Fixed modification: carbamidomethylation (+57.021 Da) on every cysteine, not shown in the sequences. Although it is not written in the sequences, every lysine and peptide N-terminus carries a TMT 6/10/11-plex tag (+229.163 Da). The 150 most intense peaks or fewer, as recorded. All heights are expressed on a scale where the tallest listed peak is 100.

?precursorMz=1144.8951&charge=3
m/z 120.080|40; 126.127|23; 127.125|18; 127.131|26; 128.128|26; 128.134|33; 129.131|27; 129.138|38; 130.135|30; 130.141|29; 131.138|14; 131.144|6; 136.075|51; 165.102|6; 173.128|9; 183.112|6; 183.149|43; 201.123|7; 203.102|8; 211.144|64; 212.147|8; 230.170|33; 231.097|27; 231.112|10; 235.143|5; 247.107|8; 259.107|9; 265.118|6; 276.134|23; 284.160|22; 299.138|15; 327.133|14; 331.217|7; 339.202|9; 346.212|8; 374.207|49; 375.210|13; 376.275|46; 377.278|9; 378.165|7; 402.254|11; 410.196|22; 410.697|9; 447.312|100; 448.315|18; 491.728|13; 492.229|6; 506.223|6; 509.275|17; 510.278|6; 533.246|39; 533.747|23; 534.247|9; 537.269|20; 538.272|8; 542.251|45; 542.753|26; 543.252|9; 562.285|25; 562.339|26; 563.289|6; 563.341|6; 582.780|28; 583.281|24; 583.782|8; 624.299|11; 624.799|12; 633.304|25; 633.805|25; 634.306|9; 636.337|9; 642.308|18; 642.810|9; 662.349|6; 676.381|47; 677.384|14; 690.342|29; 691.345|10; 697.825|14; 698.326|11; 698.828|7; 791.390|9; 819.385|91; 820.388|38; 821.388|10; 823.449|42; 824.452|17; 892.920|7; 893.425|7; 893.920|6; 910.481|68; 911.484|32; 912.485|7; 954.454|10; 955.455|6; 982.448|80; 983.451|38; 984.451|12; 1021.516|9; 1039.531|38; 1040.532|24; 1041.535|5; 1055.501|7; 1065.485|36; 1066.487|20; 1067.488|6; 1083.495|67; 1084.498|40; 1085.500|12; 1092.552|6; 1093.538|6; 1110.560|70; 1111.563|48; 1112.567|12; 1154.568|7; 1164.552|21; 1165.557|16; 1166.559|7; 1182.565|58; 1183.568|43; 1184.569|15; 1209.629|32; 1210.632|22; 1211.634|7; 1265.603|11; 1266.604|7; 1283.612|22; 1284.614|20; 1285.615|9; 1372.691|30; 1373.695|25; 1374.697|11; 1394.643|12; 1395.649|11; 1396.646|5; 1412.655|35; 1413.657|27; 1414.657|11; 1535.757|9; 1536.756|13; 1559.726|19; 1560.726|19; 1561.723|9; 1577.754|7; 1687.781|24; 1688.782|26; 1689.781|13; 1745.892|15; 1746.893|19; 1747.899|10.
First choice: TACQEYTVTEFQPLYYVAESFNDAK (prob. 99%)
PTMs: only the fixed ones; Theoretical neutral mass: 3431.6637 Da; Share of listed intensity explained: 84%; Bonds covered: 23 of 24; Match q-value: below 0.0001; Organism: Mus musculus; Residues whose order the peaks leave open: P13-L14
Matched peaks:
120.080,Imm-F
126.127,tag reporter
127.125,tag reporter
127.131,tag reporter
128.128,tag reporter
128.134,tag reporter
129.131,tag reporter
129.138,tag reporter
130.135,tag reporter
130.141,tag reporter
131.138,tag reporter
131.144,tag reporter
136.075,Imm-Y
173.128,internal TV-CO
183.112,internal TV-H2O
183.149,internal PL-CO
201.123,internal TV
203.102,internal TE-CO
211.144,internal PL
212.147,internal PL iso1
230.170,tag ion
231.097,internal TE
247.107,internal YT-H2O
265.118,internal YT
276.134,internal FQ
299.138,internal YY-CO
327.133,internal YY
331.217,b1
339.202,internal QPL
374.207,internal PLY
375.210,internal PLY iso1
376.275,y1
377.278,y1 iso1
378.165,internal TEF
402.254,b2
447.312,y2
448.315,y2 iso1
506.223,internal TEFQ
537.269,internal PLYY
538.272,internal PLYY iso1
562.285,b3
562.339,y3
563.289,b3 iso1
563.341,y3 iso1
636.337,internal PLYYV
662.349,a4
676.381,y4
677.384,y4 iso1
690.342,b4
691.345,b4 iso1
791.390,a5
819.385,b5
820.388,b5 iso1
821.388,b5 iso2
823.449,y5
824.452,y5 iso1
910.481,y6
911.484,y6 iso1
912.485,y6 iso2
954.454,a6
955.455,a6 iso1
982.448,b6
983.451,b6 iso1
984.451,b6 iso2
1021.516,y7-H2O
1039.531,y7
1040.532,y7 iso1
1041.535,y7 iso2
1055.501,a7
1065.485,b7-H2O
1066.487,b7-H2O iso1
1067.488,b7-H2O iso2
1083.495,b7
1084.498,b7 iso1
1085.500,b7 iso2
1092.552,y8-H2O
1093.538,y8-NH3
1110.560,y8
1111.563,y8 iso1
1112.567,y8 iso2
1154.568,a8
1164.552,b8-H2O
1165.557,b8-H2O iso1
1166.559,b8-H2O iso2
1182.565,b8
1183.568,b8 iso1
1184.569,b8 iso2
1209.629,y9
1210.632,y9 iso1
1211.634,y9 iso2
1265.603,b9-H2O
1266.604,b9-H2O iso1
1283.612,b9
1284.614,b9 iso1
1285.615,b9 iso2
1372.691,y10
1373.695,y10 iso1
1374.697,y10 iso2
1394.643,b10-H2O
1395.649,b10-H2O iso1
1396.646,b10-H2O iso2
1412.655,b10
1413.657,b10 iso1
1414.657,b10 iso2
1535.757,y11
1536.756,y11 iso1
1559.726,b11
1560.726,b11 iso1
1561.723,b11 iso2
1687.781,b12
1688.782,b12 iso1
1689.781,b12 iso2
1745.892,y13
1746.893,y13 iso1
1747.899,y13 iso2

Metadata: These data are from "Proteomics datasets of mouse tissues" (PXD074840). Sample species: Mus musculus. Sample details: strain: C57BL/6N; sex: male and female mixed in TMT set. The sample was digested using trypsin. Precursors were fragmented using HCD; instrument: Orbitrap Exploris 240.